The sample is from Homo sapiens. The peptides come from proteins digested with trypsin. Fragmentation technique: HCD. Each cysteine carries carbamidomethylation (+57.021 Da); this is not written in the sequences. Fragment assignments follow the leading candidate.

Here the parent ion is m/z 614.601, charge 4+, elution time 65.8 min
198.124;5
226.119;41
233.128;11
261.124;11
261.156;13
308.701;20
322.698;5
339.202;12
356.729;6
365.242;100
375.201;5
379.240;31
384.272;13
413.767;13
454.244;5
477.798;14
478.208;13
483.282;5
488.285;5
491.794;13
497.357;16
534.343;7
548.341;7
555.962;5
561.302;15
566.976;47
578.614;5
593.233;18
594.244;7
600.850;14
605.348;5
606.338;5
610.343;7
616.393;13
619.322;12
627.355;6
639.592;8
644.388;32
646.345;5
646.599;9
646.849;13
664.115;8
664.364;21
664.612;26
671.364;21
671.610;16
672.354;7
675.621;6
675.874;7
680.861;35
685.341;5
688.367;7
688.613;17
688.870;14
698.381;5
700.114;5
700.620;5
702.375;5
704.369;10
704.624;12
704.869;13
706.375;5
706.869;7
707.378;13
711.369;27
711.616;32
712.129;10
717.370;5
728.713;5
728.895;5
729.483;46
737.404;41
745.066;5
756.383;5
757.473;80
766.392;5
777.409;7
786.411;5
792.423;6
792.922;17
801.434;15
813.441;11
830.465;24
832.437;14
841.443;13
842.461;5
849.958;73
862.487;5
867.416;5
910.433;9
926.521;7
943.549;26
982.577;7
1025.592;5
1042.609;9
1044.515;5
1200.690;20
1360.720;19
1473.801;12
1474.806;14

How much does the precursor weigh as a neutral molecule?
2454.375 Da = 4 × (m/z − 1.00728).

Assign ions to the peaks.
y2 (261.156), y3 (375.201), y4 (488.285), y6 (830.465), y7 (943.549), y8 (1042.609), y10 (1200.690), y10^2 (600.850), y11 (1360.720), y11^2 (680.861), y11^3 (454.244), y12 (1473.801), y12^2 (737.404), y13^2 (801.434), y14^2 (849.958), y14^3 (566.976), b3 (384.272), b5 (644.388), b5^2 (322.698), b6 (757.473), b6^2 (379.240), b8 (982.577), b8^2 (491.794), b9^2 (548.341), y6-NH3 (813.441), y7-NH3 (926.521), y8-NH3 (1025.592), y11-NH3^2 (672.354), y12-NH3^2 (728.895), y13-H2O^2 (792.423), y13-NH3^2 (792.922), y14-NH3^2 (841.443), b8-NH3^2 (483.282), b12-H2O^2 (698.381), a5 (616.393), p-NH3^4 (610.343), int(PQ-CO) (198.124), int(PQ) (226.119), int(PY-CO) (233.128), int(PY) (261.124), int(LPQ) (339.202), y12 M+1 (1474.806)

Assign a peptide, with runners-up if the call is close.
RVKPYLPQICGTVLWRLNNK 0.99

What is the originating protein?
Splicing factor 3B subunit 1 (SF3B1, O75533), residues 924 to 943.

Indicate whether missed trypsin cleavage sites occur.
The number of missed sites is 2: after R1 and R16.

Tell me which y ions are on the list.
y2, y3, y4, y6, y7, y8, y10, y11, y12, y13 and y14.